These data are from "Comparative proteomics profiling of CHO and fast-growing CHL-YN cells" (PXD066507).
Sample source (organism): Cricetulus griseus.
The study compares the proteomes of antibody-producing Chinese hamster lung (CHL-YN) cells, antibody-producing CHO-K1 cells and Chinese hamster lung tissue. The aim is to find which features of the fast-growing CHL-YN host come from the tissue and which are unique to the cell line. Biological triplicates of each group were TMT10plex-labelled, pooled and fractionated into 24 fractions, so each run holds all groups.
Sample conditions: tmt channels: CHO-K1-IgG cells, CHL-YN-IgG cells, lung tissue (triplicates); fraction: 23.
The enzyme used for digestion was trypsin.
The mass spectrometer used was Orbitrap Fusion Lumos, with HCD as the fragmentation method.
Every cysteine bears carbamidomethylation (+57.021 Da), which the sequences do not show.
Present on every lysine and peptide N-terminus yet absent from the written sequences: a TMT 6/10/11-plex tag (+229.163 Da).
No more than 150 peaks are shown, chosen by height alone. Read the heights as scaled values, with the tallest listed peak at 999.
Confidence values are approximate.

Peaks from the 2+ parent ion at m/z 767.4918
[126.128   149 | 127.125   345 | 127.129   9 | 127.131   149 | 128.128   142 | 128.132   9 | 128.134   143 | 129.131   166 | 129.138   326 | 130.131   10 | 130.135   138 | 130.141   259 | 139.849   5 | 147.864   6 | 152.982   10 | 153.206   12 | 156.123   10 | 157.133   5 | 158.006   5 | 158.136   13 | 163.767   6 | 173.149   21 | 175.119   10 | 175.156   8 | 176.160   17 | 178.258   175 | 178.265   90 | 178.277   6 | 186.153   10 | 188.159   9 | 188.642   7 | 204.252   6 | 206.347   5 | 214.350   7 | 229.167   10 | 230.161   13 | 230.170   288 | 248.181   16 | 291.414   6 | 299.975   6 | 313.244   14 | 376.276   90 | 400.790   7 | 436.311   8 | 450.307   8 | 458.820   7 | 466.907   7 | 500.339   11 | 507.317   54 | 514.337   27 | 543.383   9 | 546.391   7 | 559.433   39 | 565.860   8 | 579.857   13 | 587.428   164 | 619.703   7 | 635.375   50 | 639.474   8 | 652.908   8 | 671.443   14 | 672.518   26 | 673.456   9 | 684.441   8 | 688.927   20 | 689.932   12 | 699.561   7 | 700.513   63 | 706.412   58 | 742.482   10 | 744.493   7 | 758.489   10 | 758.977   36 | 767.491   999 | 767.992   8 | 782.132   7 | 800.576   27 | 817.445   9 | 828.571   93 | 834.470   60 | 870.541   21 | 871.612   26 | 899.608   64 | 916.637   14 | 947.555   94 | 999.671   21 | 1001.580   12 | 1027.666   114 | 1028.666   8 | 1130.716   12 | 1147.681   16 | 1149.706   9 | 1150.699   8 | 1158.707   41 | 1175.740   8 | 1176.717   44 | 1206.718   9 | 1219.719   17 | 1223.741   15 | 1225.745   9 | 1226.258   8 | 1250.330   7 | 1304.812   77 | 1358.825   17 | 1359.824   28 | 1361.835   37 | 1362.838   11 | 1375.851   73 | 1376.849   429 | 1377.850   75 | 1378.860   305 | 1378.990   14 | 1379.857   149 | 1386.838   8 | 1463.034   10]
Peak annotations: y(1) +K (376.276), y(2) +M (507.317), y(3) +Q (635.375), y(4) +A (706.412), y(5) +Q (834.470), y(6) +L (947.555), b(1) +K (587.428), b(2) +L (700.513), b(3) +Q (828.571), b(4) +A (899.608), b(4)++ (450.307), b(5) +Q (1027.666), b(5)++ (514.337), b(6) +M (1158.707), b(6)++ (579.857), y(5)-NH3 (817.445), a(1) (559.433), a(2) (672.518), a(3) (800.576), a(4) (871.612), a(5) (999.671), a(6) (1130.716), p-H2O++ (758.489), p-NH3++ (758.977), p++ (767.491), tag ion (230.170), reporter ion (126.128), reporter ion (127.125), reporter ion (127.129), reporter ion (127.131), reporter ion (128.128), reporter ion (128.132), reporter ion (128.134), reporter ion (129.131), reporter ion (129.138), reporter ion (130.131), reporter ion (130.135), reporter ion (130.141), p++ M+1 (767.992), b(5) M+1 (1028.666)
Top hit: KLQAQMK, probability 0.99
PTMs: only the fixed ones; Formula: C60[13C]12H127N14[15N]3O16S; Calculated monoisotopic mass: 1532.9681 Da; Backbone bonds with an ion: 6 of 6; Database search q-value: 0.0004